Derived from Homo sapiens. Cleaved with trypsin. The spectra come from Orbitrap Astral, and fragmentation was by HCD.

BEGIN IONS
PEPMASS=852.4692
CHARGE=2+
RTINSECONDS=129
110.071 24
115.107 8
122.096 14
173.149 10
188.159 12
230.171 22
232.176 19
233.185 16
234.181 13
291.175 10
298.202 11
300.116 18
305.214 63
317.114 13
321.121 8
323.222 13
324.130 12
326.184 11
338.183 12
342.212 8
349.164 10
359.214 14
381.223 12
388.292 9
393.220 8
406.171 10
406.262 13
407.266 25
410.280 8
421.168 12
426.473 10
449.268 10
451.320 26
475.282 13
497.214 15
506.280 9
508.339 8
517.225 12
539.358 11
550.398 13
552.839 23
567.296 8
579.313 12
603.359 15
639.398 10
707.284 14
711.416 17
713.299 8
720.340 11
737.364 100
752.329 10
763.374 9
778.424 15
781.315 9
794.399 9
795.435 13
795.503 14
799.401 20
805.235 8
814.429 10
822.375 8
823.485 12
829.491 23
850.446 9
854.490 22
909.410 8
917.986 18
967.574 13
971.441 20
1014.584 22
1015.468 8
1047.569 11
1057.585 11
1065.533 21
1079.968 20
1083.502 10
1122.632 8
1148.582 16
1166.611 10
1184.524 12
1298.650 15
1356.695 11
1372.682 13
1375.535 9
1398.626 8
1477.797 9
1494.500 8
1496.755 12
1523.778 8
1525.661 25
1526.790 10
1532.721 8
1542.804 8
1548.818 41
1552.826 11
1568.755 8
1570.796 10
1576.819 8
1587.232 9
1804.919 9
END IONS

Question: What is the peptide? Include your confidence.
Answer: [TMTpro]-TSEDISQTSK[TMTpro] (confidence 0.99)

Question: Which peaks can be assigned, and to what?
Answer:
  737.364 b4
  305.214 intact tag
  451.320 y1
  854.490 y5
  1065.533 b7
  1148.582 b8-H2O
  967.574 y6
  406.262 b1
  475.282 b2-H2O
  639.398 y3
  850.446 b5